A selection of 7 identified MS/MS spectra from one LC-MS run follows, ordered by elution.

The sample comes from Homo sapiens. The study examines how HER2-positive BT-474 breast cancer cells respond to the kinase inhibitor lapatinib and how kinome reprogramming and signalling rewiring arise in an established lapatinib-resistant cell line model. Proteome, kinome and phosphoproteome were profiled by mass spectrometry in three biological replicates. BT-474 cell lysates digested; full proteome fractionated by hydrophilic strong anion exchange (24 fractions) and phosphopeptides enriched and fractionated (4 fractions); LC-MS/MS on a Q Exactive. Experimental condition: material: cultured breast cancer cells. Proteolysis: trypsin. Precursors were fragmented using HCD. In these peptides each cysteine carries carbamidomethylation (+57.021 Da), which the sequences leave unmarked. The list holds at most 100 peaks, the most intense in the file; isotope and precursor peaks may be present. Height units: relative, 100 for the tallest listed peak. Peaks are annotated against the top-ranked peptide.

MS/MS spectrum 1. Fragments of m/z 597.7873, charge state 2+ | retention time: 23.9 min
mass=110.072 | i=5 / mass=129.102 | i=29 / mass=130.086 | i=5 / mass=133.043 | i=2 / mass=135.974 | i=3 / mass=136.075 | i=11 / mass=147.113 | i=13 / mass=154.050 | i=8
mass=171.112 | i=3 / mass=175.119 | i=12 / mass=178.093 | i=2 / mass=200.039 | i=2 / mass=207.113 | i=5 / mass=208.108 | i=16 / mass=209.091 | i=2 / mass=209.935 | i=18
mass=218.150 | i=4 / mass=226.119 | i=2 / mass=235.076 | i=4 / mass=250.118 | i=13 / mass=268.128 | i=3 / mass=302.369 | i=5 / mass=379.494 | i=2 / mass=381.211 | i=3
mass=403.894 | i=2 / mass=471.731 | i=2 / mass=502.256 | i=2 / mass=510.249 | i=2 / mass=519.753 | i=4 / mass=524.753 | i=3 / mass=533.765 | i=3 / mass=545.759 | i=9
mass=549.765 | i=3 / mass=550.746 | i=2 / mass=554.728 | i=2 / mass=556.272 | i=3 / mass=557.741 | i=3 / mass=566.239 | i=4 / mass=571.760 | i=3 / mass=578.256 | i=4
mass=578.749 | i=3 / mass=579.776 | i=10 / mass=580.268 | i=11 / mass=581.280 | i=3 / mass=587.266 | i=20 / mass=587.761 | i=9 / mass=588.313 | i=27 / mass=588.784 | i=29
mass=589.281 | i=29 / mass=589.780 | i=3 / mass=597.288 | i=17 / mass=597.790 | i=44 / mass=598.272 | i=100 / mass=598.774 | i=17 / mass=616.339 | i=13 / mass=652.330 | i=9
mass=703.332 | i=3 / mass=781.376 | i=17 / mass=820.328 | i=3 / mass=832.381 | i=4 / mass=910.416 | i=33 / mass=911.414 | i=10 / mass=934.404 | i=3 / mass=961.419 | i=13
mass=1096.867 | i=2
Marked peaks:
* 147.11 = y1
* 218.15 = y2
* 381.21 = y3
* 510.25 = y4
* 652.33 = y6
* 781.38 = y7
* 910.42 = y8
* 519.75 = y9++
* 129.10 = y1-H2O
* 130.09 = y1-NH3
* 268.13 = b2-NH3
* 588.78 = precursor-H2O++
* 136.08 = imm(Y)
* 589.28 = precursor-H2O++ 13C
* 589.78 = precursor-H2O++ 13C2
* 911.41 = y8 13C
Assignment: (ac)-NKEEAAEYAK, probability 99%
Species: Homo sapiens

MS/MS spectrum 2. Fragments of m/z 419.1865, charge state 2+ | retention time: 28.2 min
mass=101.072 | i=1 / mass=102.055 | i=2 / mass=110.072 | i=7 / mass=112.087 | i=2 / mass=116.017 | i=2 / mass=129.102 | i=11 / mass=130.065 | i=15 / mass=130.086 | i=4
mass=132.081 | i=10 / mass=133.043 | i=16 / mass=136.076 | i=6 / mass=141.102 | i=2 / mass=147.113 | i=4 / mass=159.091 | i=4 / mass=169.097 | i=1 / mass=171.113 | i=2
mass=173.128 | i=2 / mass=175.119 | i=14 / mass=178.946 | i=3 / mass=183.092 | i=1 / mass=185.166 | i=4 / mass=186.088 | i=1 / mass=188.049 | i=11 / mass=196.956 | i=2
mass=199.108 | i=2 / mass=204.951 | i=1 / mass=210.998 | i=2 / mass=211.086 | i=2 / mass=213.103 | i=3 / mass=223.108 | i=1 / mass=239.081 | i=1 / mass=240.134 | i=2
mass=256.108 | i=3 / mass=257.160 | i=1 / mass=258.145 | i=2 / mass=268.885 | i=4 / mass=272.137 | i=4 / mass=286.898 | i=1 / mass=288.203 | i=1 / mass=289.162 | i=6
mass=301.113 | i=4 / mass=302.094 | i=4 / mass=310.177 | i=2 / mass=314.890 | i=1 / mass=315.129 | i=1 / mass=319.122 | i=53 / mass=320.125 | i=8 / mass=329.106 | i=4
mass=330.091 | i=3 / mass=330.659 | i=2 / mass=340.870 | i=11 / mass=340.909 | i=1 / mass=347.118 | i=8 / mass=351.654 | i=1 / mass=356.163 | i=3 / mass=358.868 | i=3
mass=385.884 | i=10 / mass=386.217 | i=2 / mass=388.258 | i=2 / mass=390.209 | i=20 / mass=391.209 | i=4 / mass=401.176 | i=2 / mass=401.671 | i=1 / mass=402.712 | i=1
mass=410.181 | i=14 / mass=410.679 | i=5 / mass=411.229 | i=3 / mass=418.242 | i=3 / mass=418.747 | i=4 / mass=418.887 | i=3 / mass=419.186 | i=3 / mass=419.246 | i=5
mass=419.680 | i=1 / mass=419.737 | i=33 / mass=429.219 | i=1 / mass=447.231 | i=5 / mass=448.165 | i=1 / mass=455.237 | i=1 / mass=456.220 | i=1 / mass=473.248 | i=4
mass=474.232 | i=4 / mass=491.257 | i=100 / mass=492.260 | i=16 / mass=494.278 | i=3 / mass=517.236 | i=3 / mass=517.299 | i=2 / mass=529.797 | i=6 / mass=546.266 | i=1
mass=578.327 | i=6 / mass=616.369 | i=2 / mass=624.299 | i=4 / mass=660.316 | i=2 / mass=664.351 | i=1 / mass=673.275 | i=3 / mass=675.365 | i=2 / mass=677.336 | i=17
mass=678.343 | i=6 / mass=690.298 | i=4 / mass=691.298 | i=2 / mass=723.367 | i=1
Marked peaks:
* 175.12 = y1
* 289.16 = y2
* 390.21 = y3
* 491.26 = y4
* 677.34 = y5
* 347.12 = b2
* 448.17 = b3
* 272.14 = y2-NH3
* 473.25 = y4-H2O
* 474.23 = y4-NH3
* 660.32 = y5-NH3
* 330.66 = y5-NH3++
* 329.11 = b2-H2O
* 133.04 = a1
* 319.12 = a2
* 410.18 = precursor-H2O++
* 419.19 = precursor++
* 112.09 = imm(R-NH3)
* 159.09 = imm(W)
* 320.13 = a2 13C
* 391.21 = y3 13C
* 410.68 = precursor-H2O++ 13C
* 492.26 = y4 13C
* 678.34 = y5 13C
Assignment: CWTTNR, probability 98%
Species: Homo sapiens

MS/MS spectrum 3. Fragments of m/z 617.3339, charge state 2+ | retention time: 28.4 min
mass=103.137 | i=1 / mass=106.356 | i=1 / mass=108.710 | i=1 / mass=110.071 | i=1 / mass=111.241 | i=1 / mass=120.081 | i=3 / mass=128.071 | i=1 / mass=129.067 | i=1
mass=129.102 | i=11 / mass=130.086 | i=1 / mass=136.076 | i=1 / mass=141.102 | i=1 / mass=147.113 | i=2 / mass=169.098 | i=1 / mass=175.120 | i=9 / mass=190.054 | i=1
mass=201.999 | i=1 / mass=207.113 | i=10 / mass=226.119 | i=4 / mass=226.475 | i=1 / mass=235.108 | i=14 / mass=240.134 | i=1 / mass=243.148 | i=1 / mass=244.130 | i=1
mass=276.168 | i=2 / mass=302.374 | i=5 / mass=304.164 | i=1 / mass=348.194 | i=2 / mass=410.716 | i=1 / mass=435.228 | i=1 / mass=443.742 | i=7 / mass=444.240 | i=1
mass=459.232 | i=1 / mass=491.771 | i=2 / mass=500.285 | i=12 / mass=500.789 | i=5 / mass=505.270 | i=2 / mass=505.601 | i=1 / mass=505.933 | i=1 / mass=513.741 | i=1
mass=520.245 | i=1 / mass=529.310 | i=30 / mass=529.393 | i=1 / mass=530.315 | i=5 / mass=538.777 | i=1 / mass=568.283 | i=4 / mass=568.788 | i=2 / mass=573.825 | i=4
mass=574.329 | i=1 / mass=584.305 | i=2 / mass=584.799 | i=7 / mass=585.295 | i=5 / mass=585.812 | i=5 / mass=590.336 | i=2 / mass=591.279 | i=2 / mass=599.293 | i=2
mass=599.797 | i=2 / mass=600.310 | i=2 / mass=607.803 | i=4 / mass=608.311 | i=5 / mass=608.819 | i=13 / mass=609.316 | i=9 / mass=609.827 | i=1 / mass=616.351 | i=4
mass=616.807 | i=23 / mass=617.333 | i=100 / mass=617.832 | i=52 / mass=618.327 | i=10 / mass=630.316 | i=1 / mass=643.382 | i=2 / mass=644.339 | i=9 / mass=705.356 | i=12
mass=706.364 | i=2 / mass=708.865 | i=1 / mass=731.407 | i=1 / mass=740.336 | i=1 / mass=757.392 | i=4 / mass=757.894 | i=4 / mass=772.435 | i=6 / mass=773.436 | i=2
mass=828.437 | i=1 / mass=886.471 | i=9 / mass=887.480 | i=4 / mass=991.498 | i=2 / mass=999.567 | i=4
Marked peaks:
* 175.12 = y1
* 304.16 = y2
* 529.31 = y4
* 644.34 = y5
* 772.44 = y6
* 886.47 = y7
* 443.74 = y7++
* 999.57 = y8
* 500.29 = y8++
* 573.83 = y9++
* 235.11 = b2
* 348.19 = b3
* 590.34 = b5
* 705.36 = b6
* 435.23 = y7-NH3++
* 491.77 = y8-NH3++
* 207.11 = a2
* 608.82 = precursor-NH3++
* 617.33 = precursor++
* 243.15 = internal NK
* 244.13 = internal KD
* 120.08 = imm(F)
* 444.24 = y7++ 13C
* 500.79 = y8++ 13C
* 530.32 = y4 13C
* 574.33 = y9++ 13C
* 609.32 = precursor-NH3++ 13C
* 617.83 = precursor++ 13C
* 706.36 = b6 13C
* 773.44 = y6 13C
* 887.48 = y7 13C
Assignment: SFLNKDPKER, probability 99%
Species: Homo sapiens

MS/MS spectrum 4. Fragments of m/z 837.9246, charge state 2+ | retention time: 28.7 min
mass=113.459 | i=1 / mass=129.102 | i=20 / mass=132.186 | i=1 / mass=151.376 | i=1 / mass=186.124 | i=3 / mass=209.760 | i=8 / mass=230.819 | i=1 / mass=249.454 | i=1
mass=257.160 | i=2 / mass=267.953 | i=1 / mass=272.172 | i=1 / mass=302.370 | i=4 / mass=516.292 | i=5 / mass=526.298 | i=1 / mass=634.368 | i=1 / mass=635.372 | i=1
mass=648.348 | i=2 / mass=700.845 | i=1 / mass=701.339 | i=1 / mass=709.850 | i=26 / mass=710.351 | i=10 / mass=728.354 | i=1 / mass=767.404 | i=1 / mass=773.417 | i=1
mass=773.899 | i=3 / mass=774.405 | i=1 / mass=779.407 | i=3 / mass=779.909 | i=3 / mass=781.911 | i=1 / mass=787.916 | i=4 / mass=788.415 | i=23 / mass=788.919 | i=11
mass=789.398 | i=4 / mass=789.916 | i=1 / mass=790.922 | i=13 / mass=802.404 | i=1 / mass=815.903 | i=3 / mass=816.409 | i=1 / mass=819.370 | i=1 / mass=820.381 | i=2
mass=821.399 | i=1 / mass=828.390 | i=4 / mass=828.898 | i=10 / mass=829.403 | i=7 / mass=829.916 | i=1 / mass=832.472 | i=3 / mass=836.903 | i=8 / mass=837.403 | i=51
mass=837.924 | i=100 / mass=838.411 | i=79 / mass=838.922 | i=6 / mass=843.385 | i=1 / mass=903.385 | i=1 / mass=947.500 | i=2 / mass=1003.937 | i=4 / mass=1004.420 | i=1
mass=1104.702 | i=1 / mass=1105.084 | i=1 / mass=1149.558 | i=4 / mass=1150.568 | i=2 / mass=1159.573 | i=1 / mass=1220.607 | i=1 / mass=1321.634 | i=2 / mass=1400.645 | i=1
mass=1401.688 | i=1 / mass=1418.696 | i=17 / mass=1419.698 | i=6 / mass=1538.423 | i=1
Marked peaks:
* 272.17 = y2
* 516.29 = y4
* 832.47 = y7
* 947.50 = y8
* 1149.56 = y10
* 1220.61 = y11
* 1321.63 = y12
* 1418.70 = y13
* 709.85 = y13++
* 773.90 = y14++
* 802.40 = y15++
* 257.16 = b3
* 526.30 = b6
* 728.35 = b8
* 843.39 = b9
* 1159.57 = b12
* 1401.69 = y13-NH3
* 700.85 = y13-H2O++
* 701.34 = y13-NH3++
* 837.92 = precursor++
* 710.35 = y13++ 13C
* 774.41 = y14++ 13C
* 1150.57 = y10 13C
* 1419.70 = y13 13C
Assignment: AGKPTASDDTSKPFPR, probability 99%
Species: Homo sapiens

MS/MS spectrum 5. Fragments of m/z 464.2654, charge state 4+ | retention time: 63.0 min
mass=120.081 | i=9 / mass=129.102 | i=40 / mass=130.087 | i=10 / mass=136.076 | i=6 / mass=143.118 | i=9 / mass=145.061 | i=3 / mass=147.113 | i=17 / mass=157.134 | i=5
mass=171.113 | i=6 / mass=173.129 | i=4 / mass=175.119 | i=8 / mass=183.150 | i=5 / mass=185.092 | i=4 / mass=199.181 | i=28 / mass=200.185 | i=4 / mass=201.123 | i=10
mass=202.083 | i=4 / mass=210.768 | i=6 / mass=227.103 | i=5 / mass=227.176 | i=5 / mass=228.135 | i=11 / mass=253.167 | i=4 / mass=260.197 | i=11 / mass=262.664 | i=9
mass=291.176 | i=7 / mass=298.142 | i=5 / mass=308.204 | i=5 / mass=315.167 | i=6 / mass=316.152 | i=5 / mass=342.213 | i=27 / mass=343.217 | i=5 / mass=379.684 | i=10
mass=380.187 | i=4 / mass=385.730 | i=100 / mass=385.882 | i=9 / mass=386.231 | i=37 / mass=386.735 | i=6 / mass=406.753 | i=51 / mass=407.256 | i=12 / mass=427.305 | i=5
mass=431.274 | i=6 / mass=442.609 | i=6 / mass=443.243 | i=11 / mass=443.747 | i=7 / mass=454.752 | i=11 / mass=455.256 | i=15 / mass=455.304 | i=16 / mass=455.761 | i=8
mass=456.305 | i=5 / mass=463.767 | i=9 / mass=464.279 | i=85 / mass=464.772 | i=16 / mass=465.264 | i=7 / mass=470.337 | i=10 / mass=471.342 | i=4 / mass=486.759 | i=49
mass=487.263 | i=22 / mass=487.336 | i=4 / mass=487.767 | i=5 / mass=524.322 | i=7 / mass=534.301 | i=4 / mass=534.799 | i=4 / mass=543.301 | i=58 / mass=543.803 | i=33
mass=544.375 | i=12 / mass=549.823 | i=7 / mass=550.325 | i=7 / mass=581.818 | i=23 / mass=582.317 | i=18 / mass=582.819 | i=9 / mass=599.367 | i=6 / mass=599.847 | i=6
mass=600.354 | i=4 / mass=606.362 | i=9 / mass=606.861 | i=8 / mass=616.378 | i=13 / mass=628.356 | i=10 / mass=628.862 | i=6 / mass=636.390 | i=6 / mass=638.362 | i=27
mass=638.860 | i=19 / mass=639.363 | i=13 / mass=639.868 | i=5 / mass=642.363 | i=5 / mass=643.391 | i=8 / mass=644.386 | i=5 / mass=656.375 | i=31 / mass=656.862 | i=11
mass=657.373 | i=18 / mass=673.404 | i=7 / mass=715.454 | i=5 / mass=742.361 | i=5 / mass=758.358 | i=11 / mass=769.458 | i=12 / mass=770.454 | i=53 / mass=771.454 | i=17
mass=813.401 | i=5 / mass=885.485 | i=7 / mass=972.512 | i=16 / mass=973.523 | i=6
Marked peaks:
* 147.11 = y1
* 431.27 = y3
* 673.40 = y5
* 770.45 = y6
* 385.73 = y6++
* 885.49 = y7
* 443.24 = y7++
* 972.51 = y8
* 486.76 = y8++
* 543.30 = y9++
* 599.85 = y10++
* 628.36 = y11++
* 656.86 = y12++
* 342.21 = b4
* 455.30 = b5
* 656.38 = b8
* 769.46 = b9
* 129.10 = y1-H2O
* 130.09 = y1-NH3
* 534.30 = y9-H2O++
* 253.17 = b3-H2O
* 524.32 = b6-H2O
* 262.66 = b6-H2O++
* 291.18 = b7-H2O++
* 638.36 = b8-H2O
* 427.31 = a5
* 143.12 = internal GL-CO
* 145.06 = internal SG
* 171.11 = internal GL
* 173.13 = internal LS-CO
* 199.18 = internal LL-CO
* 201.12 = internal LS
* 202.08 = internal SGG
* 227.10 = internal PE
* 227.18 = internal LL
* 228.14 = internal GGL
* 298.14 = internal LSD-H2O
* 315.17 = internal LSGG
* 316.15 = internal LSD
* 200.19 = internal LL-CO 13C
* 343.22 = b4 13C
* 386.23 = y6++ 13C
* 386.74 = y6++ 13C2
* 443.75 = y7++ 13C
* 456.31 = b5 13C
* 487.26 = y8++ 13C
* 487.77 = y8++ 13C2
* 534.80 = y9-H2O++ 13C
* 543.80 = y9++ 13C
* 600.35 = y10++ 13C
* 628.86 = y11++ 13C
* 639.36 = b8-H2O 13C
* 657.37 = b8 13C
* 771.45 = y6 13C
* 973.52 = y8 13C
Assignment: KAAALSGGLLSDPELQRK, probability 99%
Species: Homo sapiens

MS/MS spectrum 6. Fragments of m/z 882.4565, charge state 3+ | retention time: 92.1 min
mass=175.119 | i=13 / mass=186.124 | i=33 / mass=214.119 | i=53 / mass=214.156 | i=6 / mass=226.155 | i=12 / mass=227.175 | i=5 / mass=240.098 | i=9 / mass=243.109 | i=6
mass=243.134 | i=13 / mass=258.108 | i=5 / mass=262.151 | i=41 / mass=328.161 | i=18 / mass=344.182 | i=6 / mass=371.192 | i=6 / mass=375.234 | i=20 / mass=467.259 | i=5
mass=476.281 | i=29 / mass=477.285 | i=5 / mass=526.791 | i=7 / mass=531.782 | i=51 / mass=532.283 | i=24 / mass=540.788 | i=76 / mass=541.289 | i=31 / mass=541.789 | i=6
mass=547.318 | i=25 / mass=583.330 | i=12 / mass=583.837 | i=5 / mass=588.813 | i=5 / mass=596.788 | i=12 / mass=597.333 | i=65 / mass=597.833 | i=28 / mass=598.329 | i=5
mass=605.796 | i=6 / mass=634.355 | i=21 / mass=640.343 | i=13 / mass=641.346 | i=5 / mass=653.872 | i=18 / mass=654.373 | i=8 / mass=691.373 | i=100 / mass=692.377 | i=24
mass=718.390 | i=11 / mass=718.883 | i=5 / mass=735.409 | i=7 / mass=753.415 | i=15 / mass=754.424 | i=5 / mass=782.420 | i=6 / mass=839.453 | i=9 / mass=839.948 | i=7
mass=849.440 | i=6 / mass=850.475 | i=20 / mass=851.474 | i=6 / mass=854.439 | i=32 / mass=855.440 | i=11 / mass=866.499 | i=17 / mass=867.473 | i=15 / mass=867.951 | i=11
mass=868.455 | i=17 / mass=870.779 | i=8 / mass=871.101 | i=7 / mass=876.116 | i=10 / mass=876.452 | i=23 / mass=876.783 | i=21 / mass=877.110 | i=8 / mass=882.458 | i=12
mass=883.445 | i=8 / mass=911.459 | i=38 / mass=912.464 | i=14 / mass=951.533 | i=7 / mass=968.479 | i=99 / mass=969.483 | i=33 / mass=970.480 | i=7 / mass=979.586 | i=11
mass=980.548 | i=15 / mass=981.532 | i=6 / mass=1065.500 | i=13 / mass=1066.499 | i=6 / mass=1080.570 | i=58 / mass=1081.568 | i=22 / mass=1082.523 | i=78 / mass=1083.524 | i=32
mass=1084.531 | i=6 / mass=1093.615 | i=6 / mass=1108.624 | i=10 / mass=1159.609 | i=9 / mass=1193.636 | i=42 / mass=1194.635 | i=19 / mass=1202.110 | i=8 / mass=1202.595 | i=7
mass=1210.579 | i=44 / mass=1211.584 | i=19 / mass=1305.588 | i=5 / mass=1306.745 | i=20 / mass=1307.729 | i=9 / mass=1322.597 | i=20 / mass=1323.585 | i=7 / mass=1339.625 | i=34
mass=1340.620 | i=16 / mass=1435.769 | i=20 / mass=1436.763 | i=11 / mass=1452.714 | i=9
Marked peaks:
* 175.12 = y1
* 262.15 = y2
* 375.23 = y3
* 476.28 = y4
* 547.32 = y5
* 634.36 = y6
* 691.37 = y7
* 854.44 = y8
* 911.46 = y9
* 968.48 = y10
* 1082.52 = y11
* 1210.58 = y12
* 605.80 = y12++
* 1339.63 = y13
* 1452.71 = y14
* 1159.61 = y22++
* 214.12 = b2
* 328.16 = b3
* 640.34 = b6
* 850.48 = b8
* 951.53 = b9
* 1080.57 = b10
* 540.79 = b10++
* 1193.64 = b11
* 597.33 = b11++
* 1306.75 = b12
* 653.87 = b12++
* 1435.77 = b13
* 718.39 = b13++
* 782.42 = b14++
* 839.45 = b15++
* 867.95 = b16++
* 1065.50 = y11-NH3
* 596.79 = y12-H2O++
* 1322.60 = y13-NH3
* 467.26 = b9-H2O++
* 531.78 = b10-H2O++
* 588.81 = b11-NH3++
* 186.12 = a2
* 876.45 = precursor-H2O+++
* 882.46 = precursor+++
* 226.16 = internal PK
* 227.18 = internal LL
* 240.10 = internal EQ-H2O
* 243.11 = internal QN
* 243.13 = internal EL
* 258.11 = internal EQ
* 344.18 = internal ITE
* 371.19 = internal LEQ
* 477.29 = y4 13C
* 532.28 = b10-H2O++ 13C
* 541.29 = b10++ 13C
* 541.79 = b10++ 13C2
* 597.83 = b11++ 13C
* 598.33 = b11++ 13C2
* 641.35 = b6 13C
* 654.37 = b12++ 13C
* 692.38 = y7 13C
* 839.95 = b15++ 13C
* 851.47 = b8 13C
* 855.44 = y8 13C
* 868.46 = b16++ 13C
* 876.78 = precursor-H2O+++ 13C
* 877.11 = precursor-H2O+++ 13C2
* 912.46 = y9 13C
* 969.48 = y10 13C
* 970.48 = y10 13C2
* 1066.50 = y11-NH3 13C
* 1081.57 = b10 13C
* 1083.52 = y11 13C
* 1084.53 = y11 13C2
* 1194.64 = b11 13C
* 1211.58 = y12 13C
* 1340.62 = y13 13C
* 1436.76 = b13 13C
Assignment: NVNPKSPITELLEQNGGYGSATLSR, probability 99%
Species: Homo sapiens

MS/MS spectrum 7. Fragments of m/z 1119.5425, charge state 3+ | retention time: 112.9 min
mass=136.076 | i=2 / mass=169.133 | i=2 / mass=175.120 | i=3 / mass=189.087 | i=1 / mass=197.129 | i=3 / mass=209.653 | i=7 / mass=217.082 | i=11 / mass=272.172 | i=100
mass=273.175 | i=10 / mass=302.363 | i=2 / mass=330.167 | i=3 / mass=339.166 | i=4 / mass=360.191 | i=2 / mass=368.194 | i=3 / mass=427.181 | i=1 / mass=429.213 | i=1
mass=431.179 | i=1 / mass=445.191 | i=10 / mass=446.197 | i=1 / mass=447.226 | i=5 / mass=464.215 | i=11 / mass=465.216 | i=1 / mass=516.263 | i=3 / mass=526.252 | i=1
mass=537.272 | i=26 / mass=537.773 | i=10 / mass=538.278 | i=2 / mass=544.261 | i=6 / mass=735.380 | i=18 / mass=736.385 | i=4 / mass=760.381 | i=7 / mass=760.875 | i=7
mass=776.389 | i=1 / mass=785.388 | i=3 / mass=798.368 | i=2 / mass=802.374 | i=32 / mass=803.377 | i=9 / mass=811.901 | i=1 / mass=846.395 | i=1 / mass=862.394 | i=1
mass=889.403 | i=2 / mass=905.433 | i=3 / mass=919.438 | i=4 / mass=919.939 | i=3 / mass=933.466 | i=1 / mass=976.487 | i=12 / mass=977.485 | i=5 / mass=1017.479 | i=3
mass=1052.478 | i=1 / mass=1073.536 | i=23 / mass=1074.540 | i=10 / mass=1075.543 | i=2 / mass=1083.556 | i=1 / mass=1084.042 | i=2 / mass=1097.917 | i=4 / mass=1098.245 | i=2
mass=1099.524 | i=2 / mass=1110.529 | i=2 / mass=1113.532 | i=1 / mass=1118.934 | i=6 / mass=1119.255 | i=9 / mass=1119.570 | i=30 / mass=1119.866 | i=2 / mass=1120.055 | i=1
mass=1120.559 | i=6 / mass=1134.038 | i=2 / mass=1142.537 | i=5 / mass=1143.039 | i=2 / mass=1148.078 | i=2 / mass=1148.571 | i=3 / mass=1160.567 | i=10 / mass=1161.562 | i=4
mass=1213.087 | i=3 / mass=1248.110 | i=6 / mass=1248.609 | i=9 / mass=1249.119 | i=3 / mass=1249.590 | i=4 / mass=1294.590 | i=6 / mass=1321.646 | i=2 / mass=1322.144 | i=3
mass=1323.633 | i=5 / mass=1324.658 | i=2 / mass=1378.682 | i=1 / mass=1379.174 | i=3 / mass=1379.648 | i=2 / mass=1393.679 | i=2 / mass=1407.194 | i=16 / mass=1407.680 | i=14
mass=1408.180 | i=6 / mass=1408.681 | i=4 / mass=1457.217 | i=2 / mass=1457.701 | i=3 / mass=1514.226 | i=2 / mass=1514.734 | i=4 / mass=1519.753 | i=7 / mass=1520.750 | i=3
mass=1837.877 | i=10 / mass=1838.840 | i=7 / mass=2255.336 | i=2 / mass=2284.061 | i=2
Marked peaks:
* 175.12 = y1
* 272.17 = y2
* 735.38 = y7
* 368.19 = y7++
* 976.49 = y10
* 1073.54 = y11
* 537.27 = y11++
* 1160.57 = y12
* 1323.63 = y13
* 1519.75 = y15
* 760.38 = y15++
* 1083.56 = y20++
* 1148.08 = y21++
* 1248.11 = y23++
* 1321.65 = y24++
* 1378.68 = y25++
* 1407.19 = y26++
* 1514.23 = y28++
* 217.08 = b2
* 330.17 = b3
* 445.19 = b4
* 544.26 = b5
* 862.39 = b8
* 798.37 = b14++
* 1837.88 = b16
* 919.44 = b16++
* 1017.48 = b18++
* 2284.06 = b20
* 1142.54 = b20++
* 1457.22 = b27++
* 427.18 = b4-H2O
* 526.25 = b5-H2O
* 846.40 = b15-NH3++
* 189.09 = a2
* 516.26 = a5
* 1113.53 = precursor-H2O+++
* 169.13 = internal PV-CO
* 197.13 = internal PV
* 339.17 = internal SPPG
* 360.19 = internal PVY
* 447.23 = internal PVYS
* 464.22 = internal PPPGD
* 136.08 = imm(Y)
* 273.18 = y2 13C
* 446.20 = b4 13C
* 465.22 = internal PPPGD 13C
* 537.77 = y11++ 13C
* 538.28 = y11++ 13C2
* 736.39 = y7 13C
* 919.94 = b16++ 13C
* 977.49 = y10 13C
* 1074.54 = y11 13C
* 1075.54 = y11 13C2
* 1143.04 = b20++ 13C
* 1148.57 = y21++ 13C
* 1161.56 = y12 13C
* 1248.61 = y23++ 13C
* 1249.12 = y23++ 13C2
* 1322.14 = y24++ 13C
* 1379.17 = y25++ 13C
* 1514.73 = y28++ 13C
* 1520.75 = y15 13C
Assignment: SELDVGNFAEEFTRLEPVYSPPGSPPPGDPR, probability 99%
Species: Homo sapiens